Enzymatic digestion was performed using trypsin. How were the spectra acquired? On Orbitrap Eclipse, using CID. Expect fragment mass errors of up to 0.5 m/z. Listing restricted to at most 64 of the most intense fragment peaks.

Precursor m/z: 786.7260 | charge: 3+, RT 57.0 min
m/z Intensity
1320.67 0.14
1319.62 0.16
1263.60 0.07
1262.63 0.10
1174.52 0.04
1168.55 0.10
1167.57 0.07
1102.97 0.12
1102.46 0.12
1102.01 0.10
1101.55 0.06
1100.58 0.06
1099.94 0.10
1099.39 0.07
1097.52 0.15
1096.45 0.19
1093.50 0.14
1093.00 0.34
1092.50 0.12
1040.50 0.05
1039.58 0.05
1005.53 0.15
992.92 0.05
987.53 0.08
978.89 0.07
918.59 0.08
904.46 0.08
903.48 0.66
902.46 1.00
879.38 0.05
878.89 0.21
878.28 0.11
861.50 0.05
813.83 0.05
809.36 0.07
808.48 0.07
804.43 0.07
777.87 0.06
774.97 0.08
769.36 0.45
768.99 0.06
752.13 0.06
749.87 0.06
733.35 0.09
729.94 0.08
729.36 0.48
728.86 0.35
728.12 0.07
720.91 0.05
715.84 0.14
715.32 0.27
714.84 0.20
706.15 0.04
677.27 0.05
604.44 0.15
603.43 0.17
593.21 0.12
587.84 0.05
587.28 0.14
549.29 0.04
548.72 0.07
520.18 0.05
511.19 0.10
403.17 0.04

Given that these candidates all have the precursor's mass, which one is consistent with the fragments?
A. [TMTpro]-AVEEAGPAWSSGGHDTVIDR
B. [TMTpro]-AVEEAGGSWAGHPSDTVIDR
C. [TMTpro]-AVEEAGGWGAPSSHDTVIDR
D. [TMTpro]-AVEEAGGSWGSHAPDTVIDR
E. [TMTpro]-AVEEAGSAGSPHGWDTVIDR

Answer: B ([TMTpro]-AVEEAGGSWAGHPSDTVIDR).

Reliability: 99%
Peak annotations: 902.46 -> y8, 903.48 -> y8 M+1, 729.36 -> b12++, 1093.00 -> b19++, 715.32 -> b4-H2O, 878.89 -> b15++, 1096.45 -> y10, 603.43 -> y5, 1319.62 -> b11, 1097.52 -> y10 M+1, 1005.53 -> b8, 1320.67 -> b11 M+1, 1262.63 -> b10, 733.35 -> b4, 918.59 -> b7, 987.53 -> b8-H2O, 804.43 -> b5, 548.72 -> y10++, 1263.60 -> b10 M+1, 1167.57 -> y11, 677.27 -> y12++, 861.50 -> b6, 720.91 -> y13++, 1039.58 -> y9